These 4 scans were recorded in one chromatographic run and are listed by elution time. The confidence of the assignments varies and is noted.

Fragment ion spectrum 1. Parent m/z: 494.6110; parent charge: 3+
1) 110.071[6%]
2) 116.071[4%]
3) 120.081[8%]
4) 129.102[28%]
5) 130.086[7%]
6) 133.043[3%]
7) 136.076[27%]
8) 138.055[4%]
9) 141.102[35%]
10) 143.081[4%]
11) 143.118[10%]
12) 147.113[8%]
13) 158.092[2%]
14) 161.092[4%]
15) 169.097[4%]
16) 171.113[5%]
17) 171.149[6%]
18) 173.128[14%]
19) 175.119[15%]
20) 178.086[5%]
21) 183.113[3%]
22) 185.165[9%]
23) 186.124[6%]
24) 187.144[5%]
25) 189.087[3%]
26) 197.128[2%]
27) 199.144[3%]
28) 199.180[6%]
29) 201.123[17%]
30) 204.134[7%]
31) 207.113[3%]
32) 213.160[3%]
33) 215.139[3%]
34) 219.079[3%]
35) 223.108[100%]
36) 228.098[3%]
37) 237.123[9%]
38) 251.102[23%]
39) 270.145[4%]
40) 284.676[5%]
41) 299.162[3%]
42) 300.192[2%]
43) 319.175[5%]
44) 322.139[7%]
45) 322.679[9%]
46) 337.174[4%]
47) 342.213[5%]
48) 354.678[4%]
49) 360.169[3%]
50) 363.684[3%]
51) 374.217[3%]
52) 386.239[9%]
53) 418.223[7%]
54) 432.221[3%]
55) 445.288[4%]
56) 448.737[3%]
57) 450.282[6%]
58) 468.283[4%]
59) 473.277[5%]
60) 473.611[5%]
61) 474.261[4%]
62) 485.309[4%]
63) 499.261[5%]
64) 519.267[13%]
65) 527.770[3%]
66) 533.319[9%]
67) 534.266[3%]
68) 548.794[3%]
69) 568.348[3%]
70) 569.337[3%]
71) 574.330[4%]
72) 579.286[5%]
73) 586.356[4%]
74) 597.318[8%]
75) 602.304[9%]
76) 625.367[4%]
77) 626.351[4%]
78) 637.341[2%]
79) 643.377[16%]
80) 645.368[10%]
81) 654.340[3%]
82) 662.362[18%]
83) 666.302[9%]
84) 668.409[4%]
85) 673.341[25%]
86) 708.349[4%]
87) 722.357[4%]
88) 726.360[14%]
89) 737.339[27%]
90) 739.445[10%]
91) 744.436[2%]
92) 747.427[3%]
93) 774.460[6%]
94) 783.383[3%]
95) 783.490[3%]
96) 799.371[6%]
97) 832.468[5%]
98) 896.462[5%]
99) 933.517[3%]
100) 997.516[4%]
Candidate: [+57.0215]-KTVVTGIEM[+15.9949]FRK (low); or K[+57.0215]TVVTGIEM[+15.9949]FRK (very low)
Positional isomers that this scan does not fully resolve.
Observed mass: 1480.811 Da
Peak assignments under the best match:
120.081 → immonium F
129.102 → y1-H2O
130.086 → y1-NH3
147.113 → y1
186.124 → b1
270.145 → b2-NH3
284.676 → b5-H2O²⁺
299.162 → y4²⁺
300.192 → int TVV
354.678 → y5-H2O²⁺
363.684 → y5²⁺
386.239 → b3
448.737 → y7²⁺
450.282 → y3
468.283 → b4-NH3
473.277 → p-CH4SO³⁺
473.611 → p-CH4SO³⁺ isotope
485.309 → b4
499.261 → y8²⁺
533.319 → y4-CH4SO
548.794 → y9²⁺
568.348 → b5-H2O
586.356 → b5
597.318 → y4
625.367 → b6-H2O
626.351 → b6-NH3
643.377 → b6
662.362 → y5-CH4SO
708.349 → y5-H2O
726.360 → y5
832.468 → y7-CH4SO
896.462 → y7
933.517 → y8-CH4SO
997.516 → y8

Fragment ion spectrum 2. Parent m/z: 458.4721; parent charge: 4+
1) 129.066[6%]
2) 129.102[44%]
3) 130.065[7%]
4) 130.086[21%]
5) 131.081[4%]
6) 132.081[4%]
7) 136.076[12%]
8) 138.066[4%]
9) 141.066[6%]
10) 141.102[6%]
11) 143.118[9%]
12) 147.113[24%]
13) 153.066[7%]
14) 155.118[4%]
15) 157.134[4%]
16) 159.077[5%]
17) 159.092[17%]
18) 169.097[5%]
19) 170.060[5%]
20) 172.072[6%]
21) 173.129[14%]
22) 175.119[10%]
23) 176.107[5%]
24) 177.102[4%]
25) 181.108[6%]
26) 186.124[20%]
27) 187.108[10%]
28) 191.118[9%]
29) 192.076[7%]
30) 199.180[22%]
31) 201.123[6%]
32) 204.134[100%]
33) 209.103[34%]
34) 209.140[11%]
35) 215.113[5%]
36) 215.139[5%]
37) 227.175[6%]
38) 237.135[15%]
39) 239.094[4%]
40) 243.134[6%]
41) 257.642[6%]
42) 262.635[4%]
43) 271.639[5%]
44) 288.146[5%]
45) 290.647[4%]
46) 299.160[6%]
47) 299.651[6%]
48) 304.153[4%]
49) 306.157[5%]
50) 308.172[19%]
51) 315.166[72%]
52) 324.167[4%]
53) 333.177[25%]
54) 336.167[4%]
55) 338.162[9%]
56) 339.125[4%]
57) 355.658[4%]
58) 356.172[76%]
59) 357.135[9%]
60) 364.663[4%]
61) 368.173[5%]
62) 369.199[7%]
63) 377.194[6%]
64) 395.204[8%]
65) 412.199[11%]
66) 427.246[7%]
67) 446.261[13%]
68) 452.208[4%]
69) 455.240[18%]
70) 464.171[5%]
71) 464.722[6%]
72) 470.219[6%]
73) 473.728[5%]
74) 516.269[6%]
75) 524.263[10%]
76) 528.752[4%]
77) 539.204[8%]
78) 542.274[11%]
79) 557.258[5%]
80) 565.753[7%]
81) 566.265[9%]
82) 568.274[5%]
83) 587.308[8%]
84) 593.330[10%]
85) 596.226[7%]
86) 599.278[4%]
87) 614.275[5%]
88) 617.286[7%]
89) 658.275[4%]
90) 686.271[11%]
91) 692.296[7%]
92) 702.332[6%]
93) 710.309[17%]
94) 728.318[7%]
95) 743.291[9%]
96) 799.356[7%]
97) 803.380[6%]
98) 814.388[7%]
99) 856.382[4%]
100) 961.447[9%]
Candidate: FAHVSTGGGASLEFLEGK and an aluminium ion in place of three protons (+23.958 Da), position not fixed by the fragments (high)
From protein: Phosphoglycerate kinase (pgk, B5Y8I0); Observed mass: 1829.859 Da
Peak assignments:
129.102 → y1-H2O
130.086 → y1-NH3
147.113 → y1
172.072 → int GGG
186.124 → y2-H2O
187.108 → y2-NH3
191.118 → a2
204.134 → y2
262.635 → b5-H2O²⁺
271.639 → b5²⁺
306.157 → int HVS-H2O
308.172 → int AHV
324.167 → int HVS
338.162 → b3-H2O
339.125 → y3-H2O
356.172 → b3
357.135 → y3
364.663 → y6-H2O²⁺
395.204 → int AHVS
427.246 → a4
452.208 → y4-H2O
455.240 → b4
464.722 → y8-H2O²⁺
470.219 → y4
473.728 → y8²⁺
524.263 → b5-H2O
528.752 → y10-H2O²⁺
542.274 → b5
557.258 → y11-H2O²⁺
566.265 → y11²⁺
599.278 → y5-H2O
617.286 → y5
728.318 → y6-H2O
814.388 → b9

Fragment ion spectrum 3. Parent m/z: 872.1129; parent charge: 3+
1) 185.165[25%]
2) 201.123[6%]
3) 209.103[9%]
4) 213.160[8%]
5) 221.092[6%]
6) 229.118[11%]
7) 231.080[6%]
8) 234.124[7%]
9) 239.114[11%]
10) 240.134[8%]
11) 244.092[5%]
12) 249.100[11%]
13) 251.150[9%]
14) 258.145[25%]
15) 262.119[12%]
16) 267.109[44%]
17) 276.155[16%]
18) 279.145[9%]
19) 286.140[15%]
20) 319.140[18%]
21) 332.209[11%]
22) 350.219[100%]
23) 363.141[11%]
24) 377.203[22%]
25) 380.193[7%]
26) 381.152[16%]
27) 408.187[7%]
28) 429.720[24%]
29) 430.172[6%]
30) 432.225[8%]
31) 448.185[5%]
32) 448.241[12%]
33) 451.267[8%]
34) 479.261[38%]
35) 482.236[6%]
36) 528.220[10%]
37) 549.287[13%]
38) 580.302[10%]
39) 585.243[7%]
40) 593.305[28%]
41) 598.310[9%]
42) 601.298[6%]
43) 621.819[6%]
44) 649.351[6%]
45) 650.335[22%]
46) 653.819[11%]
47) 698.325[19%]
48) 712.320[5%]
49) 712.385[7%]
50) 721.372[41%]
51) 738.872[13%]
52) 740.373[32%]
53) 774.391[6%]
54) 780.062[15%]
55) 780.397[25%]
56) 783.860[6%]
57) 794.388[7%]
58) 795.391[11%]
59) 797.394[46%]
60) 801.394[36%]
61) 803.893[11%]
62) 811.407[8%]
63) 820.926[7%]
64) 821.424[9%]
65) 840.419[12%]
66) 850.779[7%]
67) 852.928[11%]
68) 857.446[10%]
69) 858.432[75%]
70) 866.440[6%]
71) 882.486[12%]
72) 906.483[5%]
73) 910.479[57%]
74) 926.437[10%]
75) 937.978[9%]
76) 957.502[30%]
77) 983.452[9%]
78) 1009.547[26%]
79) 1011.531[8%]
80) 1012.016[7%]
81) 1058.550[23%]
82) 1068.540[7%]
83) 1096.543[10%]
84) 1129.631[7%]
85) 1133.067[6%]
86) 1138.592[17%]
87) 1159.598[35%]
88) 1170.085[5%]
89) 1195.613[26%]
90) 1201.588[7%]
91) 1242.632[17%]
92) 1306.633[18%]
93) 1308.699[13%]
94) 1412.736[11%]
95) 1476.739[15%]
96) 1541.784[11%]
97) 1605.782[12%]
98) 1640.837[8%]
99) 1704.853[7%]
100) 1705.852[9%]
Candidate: VIHENFGIVEGLM[+15.9949]TTVHATTATQ[+0.9840]K (very high)
Error: +2.3 ppm; From protein: Glyceraldehyde-3-phosphate dehydrogenase (Cthe_0137, A3DBP9); Observed mass: 2613.317 Da; Residues the ladder does not order: V1-I2, Q23-K24
Peak assignments:
185.165 → a2
201.123 → int TV
209.103 → int HA
213.160 → b2
229.118 → int VE
234.124 → int NF-CO
239.114 → int HE-CO
240.134 → b4²⁺
244.092 → int EN
249.100 → int HE-H2O
251.150 → int IH
258.145 → y2-H2O
262.119 → int NF
267.109 → int HE
276.155 → y2
286.140 → int VEG
319.140 → int NFG
332.209 → b3-H2O
350.219 → b3
363.141 → int HEN-H2O
377.203 → y3
380.193 → int IHE
381.152 → int HEN
429.720 → y8²⁺
432.225 → int NFGI
448.185 → int ENFG
448.241 → y4
451.267 → a4
479.261 → b4
528.220 → int HENF
549.287 → y5
580.302 → y11²⁺
593.305 → b5
598.310 → b11²⁺
621.819 → y12-CH4SO²⁺
650.335 → y6
653.819 → y12²⁺
721.372 → y7
738.872 → y14²⁺
740.373 → b6
794.388 → y15-H2O²⁺
797.394 → b7
801.394 → y22³⁺
820.926 → y16-CH4SO²⁺
821.424 → y16-CH4SO²⁺ isotope
840.419 → y8-H2O
850.779 → p-CH4SO³⁺
852.928 → y16²⁺
858.432 → y8
866.440 → p-NH3³⁺
882.486 → a8
910.479 → b8
937.978 → y18²⁺
957.502 → y9
1009.547 → b9
1058.550 → y10
1068.540 → y20²⁺
1133.067 → y21²⁺
1138.592 → b10
1159.598 → y11
1170.085 → b22²⁺
1195.613 → b11
1201.588 → y22²⁺
1242.632 → y12-CH4SO
1306.633 → y12
1308.699 → b12
1412.736 → y14-CH4SO
1476.739 → y14
1541.784 → y15-CH4SO
1605.782 → y15
1704.853 → y16
1705.852 → y16 isotope

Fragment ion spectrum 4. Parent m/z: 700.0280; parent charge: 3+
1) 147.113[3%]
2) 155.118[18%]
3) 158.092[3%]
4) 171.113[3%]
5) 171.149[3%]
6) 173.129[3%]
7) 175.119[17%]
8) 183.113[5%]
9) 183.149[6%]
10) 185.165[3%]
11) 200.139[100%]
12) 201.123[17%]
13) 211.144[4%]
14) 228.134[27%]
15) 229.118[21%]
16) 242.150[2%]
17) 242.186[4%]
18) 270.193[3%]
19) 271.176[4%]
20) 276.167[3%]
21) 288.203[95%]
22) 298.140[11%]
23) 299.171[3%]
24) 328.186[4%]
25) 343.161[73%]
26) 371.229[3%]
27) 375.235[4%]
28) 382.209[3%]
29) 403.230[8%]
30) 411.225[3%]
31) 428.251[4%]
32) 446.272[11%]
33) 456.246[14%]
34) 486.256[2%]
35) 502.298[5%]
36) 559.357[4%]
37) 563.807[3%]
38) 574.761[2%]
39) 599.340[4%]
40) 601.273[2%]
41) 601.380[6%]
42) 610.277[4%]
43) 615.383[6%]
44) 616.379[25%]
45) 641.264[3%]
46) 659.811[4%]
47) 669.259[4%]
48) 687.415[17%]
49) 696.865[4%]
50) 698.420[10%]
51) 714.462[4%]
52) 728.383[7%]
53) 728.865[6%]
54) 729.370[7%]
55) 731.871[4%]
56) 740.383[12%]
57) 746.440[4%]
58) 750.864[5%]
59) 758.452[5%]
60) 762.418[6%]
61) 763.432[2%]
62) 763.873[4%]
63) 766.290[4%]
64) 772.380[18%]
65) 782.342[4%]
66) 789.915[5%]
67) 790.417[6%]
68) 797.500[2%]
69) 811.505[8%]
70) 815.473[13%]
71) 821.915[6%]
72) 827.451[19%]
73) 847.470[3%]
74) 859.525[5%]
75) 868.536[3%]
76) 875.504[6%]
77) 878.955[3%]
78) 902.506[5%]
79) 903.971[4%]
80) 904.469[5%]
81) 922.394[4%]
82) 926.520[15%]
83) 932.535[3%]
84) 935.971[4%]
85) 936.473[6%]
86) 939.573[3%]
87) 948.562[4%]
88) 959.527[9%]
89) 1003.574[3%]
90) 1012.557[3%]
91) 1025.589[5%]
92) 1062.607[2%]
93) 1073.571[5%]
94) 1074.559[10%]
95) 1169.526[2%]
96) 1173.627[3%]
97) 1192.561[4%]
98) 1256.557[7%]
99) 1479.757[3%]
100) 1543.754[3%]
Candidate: [+57.0215]-GIDLVSGGTDNHLM[+15.9949]LVDLR (moderate)
Observed mass: 2097.062 Da
Peak assignments:
158.092 → y1-NH3
175.119 → y1
200.139 → a2
201.123 → int ID-CO
228.134 → b2
229.118 → int ID
270.193 → y2-H2O
271.176 → y2-NH3
288.203 → y2
328.186 → int DLV
343.161 → b3
403.230 → y3
428.251 → a4
456.246 → b4
502.298 → y4
563.807 → y9²⁺
615.383 → y5
696.865 → y13-CH4SO²⁺
698.420 → y6-CH4SO
728.865 → y13²⁺
729.370 → y13²⁺ isotope
740.383 → y14-CH4SO²⁺
762.418 → y6
763.873 → y14-NH3²⁺
772.380 → y14²⁺
789.915 → y15-CH4SO²⁺
790.417 → y15-CH4SO²⁺ isotope
811.505 → y7-CH4SO
821.915 → y15²⁺
875.504 → y7
903.971 → y17-CH4SO²⁺
904.469 → y17-CH4SO²⁺ isotope
935.971 → y17²⁺
936.473 → y17²⁺ isotope
948.562 → y8-CH4SO
1012.557 → y8
1062.607 → y9-CH4SO
1479.757 → y14-CH4SO
1543.754 → y14

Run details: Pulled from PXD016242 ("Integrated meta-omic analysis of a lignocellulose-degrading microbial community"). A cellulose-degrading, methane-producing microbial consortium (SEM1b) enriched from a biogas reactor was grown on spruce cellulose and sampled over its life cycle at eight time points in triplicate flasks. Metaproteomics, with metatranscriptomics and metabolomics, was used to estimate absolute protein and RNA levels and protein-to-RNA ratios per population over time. The protease used was trypsin. The measurements used Q Exactive as the mass spectrometer and HCD for fragmentation.